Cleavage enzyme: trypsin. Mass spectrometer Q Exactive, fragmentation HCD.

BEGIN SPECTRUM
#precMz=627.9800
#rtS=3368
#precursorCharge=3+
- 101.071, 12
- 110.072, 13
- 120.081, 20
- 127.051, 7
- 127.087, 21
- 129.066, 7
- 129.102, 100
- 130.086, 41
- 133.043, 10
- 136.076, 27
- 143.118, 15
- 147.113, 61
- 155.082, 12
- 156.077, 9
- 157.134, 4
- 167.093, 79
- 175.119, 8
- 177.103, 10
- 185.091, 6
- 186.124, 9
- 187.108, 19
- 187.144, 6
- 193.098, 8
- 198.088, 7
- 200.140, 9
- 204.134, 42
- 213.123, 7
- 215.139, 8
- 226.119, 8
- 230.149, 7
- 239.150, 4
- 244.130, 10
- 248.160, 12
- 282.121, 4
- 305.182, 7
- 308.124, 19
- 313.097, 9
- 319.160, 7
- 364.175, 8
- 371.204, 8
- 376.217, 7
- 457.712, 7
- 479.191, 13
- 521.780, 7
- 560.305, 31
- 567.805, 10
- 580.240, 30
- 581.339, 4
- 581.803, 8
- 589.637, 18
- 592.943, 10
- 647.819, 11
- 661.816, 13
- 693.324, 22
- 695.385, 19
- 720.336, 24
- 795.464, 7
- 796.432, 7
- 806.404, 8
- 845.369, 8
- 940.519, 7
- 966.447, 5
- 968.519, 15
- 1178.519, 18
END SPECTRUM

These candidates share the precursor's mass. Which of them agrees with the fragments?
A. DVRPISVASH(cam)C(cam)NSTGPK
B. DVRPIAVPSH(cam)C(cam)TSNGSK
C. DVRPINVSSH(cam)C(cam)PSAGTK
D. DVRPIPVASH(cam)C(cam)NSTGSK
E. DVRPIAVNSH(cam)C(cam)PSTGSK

Answer: C
Matched b and y ions by option: 4 for A, 3 for B, 13 for C, 3 for D and 3 for E.

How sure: high, 90%
Assigned peaks: y1 147.113 | y2 248.160 | y3 305.182 | y4 376.217 | y6 560.305 | y7 720.336 | y8^2 457.712 | y16^3 589.637 | b3 371.204 | b5 581.339 | b6 695.385 | b9 968.519 | b10^2 581.803 | b11^2 661.816 | y1-18 129.102 | y1-17 130.086 | y2-18 230.149 | b3-18^2 177.103 | b4-17^2 226.119 | a2 187.108 | a9 940.519 | Imm-H 110.072 | Imm-C(cam) 133.043